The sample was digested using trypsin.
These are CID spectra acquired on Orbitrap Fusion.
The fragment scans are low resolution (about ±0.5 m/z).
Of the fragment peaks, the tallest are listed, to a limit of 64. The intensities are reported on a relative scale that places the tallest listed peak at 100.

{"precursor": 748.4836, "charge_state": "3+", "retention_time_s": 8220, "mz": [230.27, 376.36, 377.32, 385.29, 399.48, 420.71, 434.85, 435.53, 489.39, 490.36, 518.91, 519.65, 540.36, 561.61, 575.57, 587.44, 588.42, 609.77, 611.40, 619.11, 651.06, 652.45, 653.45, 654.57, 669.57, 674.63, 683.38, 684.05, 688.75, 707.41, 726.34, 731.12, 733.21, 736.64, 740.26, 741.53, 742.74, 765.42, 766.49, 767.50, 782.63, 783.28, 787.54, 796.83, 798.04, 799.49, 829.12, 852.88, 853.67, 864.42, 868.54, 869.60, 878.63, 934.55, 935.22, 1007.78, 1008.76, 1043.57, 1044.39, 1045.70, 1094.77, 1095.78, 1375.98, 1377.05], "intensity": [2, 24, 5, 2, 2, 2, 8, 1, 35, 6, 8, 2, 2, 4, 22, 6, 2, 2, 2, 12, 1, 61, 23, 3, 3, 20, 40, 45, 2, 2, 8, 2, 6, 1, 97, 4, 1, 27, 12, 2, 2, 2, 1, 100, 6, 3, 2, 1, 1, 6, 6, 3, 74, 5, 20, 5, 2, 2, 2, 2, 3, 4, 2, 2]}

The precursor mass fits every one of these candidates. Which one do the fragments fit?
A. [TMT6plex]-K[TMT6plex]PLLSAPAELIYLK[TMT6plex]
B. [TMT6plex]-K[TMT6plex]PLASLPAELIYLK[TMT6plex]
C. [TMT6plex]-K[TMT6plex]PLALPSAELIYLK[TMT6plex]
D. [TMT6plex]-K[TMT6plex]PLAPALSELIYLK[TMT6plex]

Candidate D.

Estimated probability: 0.99
Annotated peaks: 796.83 is b11++; 740.26 is b10++; 878.63 is y5; 652.45 is y3; 683.38 is b9++; 489.39 is y2; 765.42 is y4; 376.36 is y1; 653.45 is y3 isotope; 575.57 is b7++; 674.63 is b9-H2O++; 619.11 is b8++; 766.49 is y4 isotope; 434.85 is b4++; 518.91 is b6++; 868.54 is b4; 587.44 is b1; 490.36 is y2 isotope; 934.55 is b13++; 377.32 is y1 isotope; 1007.78 is y6; 1094.77 is y7; 869.60 is b4 isotope; 688.75 is y10++; 731.12 is b10-H2O++; 1008.76 is y6 isotope; 588.42 is b1 isotope